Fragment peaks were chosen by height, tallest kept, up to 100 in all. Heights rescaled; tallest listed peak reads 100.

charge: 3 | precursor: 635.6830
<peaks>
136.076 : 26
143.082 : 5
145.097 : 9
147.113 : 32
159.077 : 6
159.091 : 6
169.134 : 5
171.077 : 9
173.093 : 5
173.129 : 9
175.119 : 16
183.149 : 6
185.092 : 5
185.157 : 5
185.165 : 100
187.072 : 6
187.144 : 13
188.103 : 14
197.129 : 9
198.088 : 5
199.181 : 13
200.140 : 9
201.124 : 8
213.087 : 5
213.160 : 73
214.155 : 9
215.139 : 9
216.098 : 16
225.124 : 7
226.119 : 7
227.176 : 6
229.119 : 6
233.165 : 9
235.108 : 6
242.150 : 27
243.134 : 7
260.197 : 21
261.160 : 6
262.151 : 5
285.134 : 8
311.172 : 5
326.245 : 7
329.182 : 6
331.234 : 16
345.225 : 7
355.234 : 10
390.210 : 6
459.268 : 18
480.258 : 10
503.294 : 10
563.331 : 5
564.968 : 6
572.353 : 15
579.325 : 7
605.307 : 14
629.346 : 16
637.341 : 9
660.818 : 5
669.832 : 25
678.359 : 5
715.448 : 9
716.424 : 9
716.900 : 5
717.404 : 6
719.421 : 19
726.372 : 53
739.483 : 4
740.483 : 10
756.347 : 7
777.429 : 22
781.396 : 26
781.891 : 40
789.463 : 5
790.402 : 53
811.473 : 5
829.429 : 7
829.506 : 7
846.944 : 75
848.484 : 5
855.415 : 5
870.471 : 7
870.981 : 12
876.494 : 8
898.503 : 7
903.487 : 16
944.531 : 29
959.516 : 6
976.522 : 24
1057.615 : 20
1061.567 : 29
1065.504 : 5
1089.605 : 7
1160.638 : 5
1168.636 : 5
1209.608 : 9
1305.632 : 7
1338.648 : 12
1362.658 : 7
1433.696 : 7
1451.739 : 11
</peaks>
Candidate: VLIQLESYEDRLDALK - confident, 99%
Molecular formula: C85H141N21O28
Mass error: +0.9 ppm
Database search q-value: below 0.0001
From protein: Dystrophin, isoforms A/C/F/G/H (Dys, Q9VDW6)
Protein's organism: Drosophila melanogaster
Precursor neutral mass: 1904.027 Da
Stretches of unproven order: S7-Y8, E9-D10, R11-D13
Matched peaks: 147.113 is y1 | 260.197 is y2 | 331.234 is y3 | 715.448 is y6 | 959.516 is y8 | 480.258 is y8^2 | 1209.608 is y10 | 605.307 is y10^2 | 1338.648 is y11 | 669.832 is y11^2 | 1451.739 is y12 | 726.372 is y12^2 | 790.402 is y13^2 | 846.944 is y14^2 | 564.968 is y14^3 | 903.487 is y15^2 | 213.160 is b2 | 326.245 is b3 | 781.396 is y13-H2O^2 | 781.891 is y13-NH3^2 | 185.165 is a2 | 159.077 is int(DA-CO) | 187.072 is int(DA) | 199.181 is int(LI-CO) | 201.124 is int(LD-CO) | 214.155 is int(IQ-CO) | 215.139 is int(LE-CO) | 225.124 is int(LE-H2O) | 227.176 is int(LI) | 229.119 is int(LD) | 242.150 is int(IQ) | 243.134 is int(LE) | 355.234 is int(LIQ) | 136.076 is immonium Y

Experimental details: Sample from Drosophila melanogaster. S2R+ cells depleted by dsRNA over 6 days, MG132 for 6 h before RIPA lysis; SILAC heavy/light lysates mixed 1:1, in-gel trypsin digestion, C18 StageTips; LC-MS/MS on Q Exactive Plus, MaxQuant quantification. Conditions of this sample: strain: S2R+; material: cells; genotype: control knockdown (lacZ dsRNA). Peptides were produced with trypsin as the protease. For these measurements the instrument was Q Exactive Plus and fragmentation was done by HCD.